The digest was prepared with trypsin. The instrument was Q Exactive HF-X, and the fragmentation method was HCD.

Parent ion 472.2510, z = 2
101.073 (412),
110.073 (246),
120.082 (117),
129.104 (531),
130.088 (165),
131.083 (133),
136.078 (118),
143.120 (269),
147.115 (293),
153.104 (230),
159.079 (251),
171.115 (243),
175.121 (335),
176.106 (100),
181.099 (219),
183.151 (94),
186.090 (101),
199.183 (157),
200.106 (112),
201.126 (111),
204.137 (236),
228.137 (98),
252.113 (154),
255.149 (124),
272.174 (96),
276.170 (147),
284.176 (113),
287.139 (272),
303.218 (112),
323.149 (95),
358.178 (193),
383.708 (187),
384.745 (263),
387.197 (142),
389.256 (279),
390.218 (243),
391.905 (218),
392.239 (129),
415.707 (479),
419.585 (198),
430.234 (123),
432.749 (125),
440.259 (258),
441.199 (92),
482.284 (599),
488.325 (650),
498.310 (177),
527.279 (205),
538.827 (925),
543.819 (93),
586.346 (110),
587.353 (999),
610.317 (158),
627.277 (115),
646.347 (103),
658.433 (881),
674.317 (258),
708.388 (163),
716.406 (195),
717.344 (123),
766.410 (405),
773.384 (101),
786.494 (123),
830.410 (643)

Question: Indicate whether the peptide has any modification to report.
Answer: Yes, as follows: oxidation on M4.

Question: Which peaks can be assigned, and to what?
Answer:
147.12 → y(1)
204.14 → y(2)
390.22 → y(3)
527.28 → y(4)
674.32 → y(5)
773.38 → y(6)
387.20 → y(6)++
830.41 → y(7)
415.71 → y(7)++
171.12 → b(2)
129.10 → y(1)-H2O
130.09 → y(1)-NH3
610.32 → y(5)-CH4SO
766.41 → y(7)-CH4SO
383.71 → y(7)-CH4SO++
153.10 → b(2)-H2O
143.12 → a(2)
441.20 → int(GVM[+15.9949]H)
110.07 → Imm-H

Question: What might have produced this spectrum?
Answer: IGVM[+15.9949]HWGK (prob. 99%)